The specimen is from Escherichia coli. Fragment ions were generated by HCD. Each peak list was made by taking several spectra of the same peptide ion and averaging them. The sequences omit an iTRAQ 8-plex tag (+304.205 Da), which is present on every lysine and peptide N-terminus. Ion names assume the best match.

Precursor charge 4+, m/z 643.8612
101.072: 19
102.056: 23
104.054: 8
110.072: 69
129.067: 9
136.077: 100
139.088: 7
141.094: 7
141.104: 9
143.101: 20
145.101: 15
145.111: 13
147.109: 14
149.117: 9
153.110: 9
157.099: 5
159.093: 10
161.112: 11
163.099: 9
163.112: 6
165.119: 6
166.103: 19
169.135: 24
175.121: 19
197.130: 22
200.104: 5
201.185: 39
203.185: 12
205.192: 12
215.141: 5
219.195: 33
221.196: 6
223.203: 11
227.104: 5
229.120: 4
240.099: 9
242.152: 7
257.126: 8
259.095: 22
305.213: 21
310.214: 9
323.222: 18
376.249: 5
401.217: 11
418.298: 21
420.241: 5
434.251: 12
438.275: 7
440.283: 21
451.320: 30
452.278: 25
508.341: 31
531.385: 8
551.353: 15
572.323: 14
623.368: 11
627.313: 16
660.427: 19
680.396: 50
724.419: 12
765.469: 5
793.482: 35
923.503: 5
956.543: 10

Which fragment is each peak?
* 136.077 = immonium Y
* 680.396 = b3
* 793.482 = b4
* 508.341 = y2
* 451.320 = y1
* 452.278 = b1
* 102.056 = immonium E
* 305.213 = intact tag
* 101.072 = immonium Q
* 551.353 = b2
* 724.419 = y4
* 623.368 = y3
* 956.543 = b5
* 310.214 = internal PVL
* 438.275 = internal PVLQ
* 923.503 = y6

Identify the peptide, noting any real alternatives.
1) FVELYPVLQQQAQTDGK	99%

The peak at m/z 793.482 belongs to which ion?
The peak at m/z 793.482 belongs to b4, i.e. the first 4 residues (FVEL), charge 1+.